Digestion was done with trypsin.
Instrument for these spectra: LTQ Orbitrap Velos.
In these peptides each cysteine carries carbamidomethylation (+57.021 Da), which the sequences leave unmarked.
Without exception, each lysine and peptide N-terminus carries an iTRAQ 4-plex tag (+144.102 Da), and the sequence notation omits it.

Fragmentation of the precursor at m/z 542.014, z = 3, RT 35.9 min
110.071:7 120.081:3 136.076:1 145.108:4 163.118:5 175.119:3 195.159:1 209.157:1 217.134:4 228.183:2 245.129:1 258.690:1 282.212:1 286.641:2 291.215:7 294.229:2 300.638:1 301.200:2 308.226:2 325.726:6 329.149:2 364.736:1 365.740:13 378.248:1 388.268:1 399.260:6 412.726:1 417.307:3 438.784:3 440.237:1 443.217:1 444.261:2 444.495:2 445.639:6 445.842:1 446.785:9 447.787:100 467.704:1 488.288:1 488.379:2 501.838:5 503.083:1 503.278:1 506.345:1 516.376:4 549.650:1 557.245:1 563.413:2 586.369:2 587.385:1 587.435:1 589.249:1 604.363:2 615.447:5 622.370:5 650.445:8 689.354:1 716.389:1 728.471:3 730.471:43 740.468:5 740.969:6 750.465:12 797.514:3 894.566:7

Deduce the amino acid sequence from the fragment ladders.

The precursor at m/z 542.014, charge 3+, has a neutral mass of 1623.020 Da.

y series (read from the C-terminus; start 19.018, water plus a proton):
y1 291.215: +272.197 = K(+144.10)
y2 563.413: +272.198 = K(+144.10)
y3 650.445: +87.032 = S
y4 797.514: +147.069 = F
y5 894.566: +97.052 = P
From: last y ion; to: whole peptide (MH+); difference: 729.46 = an unassigned stretch

The b ladder begins at 1.007 (a proton) and is read from the N-terminus:
b1 417.307: +416.300 = K(+144.10) with the terminal +144.10
b2 516.376: +99.069 = V
b3 615.447: +99.071 = V
b4 730.471: +115.024 = D

Peptide match KVVDPFSKK; calc. mass 1623.021 Da.

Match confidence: confident, 99%
What each peak is:
ion	m/z
imm. F	120.081
intact tag	145.108
b1++	209.157
int. PF-CO	217.134
int. PF	245.129
b2++	258.690
y2++	282.212
y1	291.215
b3++	308.226
y3++	325.726
b4++	365.740
y4++	399.260
b1	417.307
y5-H2O++	438.784
y5++	447.787
a2	488.379
b2	516.376
y2	563.413
int. PFSK	604.363
b3	615.447
y3	650.445
b4	730.471
y4	797.514
y5	894.566